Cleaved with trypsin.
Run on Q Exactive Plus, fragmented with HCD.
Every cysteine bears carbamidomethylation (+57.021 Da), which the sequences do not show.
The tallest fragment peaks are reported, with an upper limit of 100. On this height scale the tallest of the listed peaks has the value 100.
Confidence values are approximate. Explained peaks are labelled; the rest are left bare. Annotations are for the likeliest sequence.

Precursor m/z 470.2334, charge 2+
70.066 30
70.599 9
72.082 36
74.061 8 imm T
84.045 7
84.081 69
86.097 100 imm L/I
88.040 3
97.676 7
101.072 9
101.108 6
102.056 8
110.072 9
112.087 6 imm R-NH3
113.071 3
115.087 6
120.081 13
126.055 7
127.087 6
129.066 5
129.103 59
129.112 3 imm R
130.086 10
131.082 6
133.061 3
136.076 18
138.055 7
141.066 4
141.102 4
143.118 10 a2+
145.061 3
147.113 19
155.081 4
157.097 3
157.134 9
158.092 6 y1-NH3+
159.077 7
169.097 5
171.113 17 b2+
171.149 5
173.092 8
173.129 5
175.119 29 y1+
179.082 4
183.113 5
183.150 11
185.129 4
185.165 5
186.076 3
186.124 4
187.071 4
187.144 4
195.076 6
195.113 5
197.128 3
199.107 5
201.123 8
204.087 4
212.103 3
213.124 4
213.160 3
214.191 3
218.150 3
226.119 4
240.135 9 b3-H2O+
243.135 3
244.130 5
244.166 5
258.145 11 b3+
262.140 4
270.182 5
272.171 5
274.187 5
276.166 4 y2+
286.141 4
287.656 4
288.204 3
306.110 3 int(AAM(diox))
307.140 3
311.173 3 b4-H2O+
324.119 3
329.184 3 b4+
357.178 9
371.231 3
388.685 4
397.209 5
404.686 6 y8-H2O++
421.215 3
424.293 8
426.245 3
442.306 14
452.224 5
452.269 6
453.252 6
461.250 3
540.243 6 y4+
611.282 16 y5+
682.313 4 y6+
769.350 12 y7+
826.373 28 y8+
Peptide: IGSAAM(diox)TTR
Posterior probability: 90%
Runners-up: nothing close
Modifications: dioxidation on M6; Monoisotopic mass: 938.4491 Da; Error: +3.3 ppm; Share of listed intensity explained: 31%; Order taken from the database: M6-T7